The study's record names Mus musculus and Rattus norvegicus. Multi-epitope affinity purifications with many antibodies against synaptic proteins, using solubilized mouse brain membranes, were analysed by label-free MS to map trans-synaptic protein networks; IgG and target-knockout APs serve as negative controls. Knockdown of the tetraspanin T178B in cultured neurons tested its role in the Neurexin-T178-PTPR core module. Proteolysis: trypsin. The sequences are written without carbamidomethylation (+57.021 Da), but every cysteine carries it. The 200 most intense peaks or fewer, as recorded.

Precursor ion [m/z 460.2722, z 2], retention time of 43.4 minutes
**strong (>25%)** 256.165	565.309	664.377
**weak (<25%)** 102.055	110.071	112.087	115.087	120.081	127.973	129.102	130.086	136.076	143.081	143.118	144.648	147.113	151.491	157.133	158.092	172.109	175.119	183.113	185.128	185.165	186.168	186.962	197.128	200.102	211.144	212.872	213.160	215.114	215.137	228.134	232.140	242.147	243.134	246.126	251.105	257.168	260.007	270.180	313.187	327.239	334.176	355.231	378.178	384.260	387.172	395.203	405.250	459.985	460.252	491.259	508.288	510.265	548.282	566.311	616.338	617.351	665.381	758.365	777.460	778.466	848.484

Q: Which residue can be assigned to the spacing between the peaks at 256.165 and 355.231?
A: It works out to 99.066, which fits valine (V) (residue mass 99.068).

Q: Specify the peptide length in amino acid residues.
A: 9 residues in total.

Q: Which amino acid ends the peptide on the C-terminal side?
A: The residue is arginine (R).

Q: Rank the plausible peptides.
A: AALVGIYGR (0.99)

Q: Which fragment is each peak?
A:
565.31  y5
664.38  y6
256.17  b3
185.17  internal LV-CO
566.31  y5 iso1
777.46  y7
143.08  b2
395.20  y3
378.18  y3-NH3
115.09  a2
175.12  y1
136.08  immonium Y
665.38  y6 iso1
508.29  y4
158.09  y1-NH3
213.16  internal LV
232.14  y2
548.28  y5-NH3
215.11  y2-NH3
270.18  internal LVG
778.47  y7 iso1
185.13  internal AL
157.13  internal AL-CO
327.24  a4
112.09  immonium R-NH3
491.26  y4-NH3
257.17  b3 iso1
355.23  b4
334.18  internal GIY
186.17  internal LV-CO iso1

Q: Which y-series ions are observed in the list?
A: y1, y2, y3, y4, y5, y6 and y7.

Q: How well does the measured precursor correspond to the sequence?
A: Referenced to the computed m/z of 460.2716, the error is +1.2 ppm.

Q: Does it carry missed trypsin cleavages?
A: Count: 0.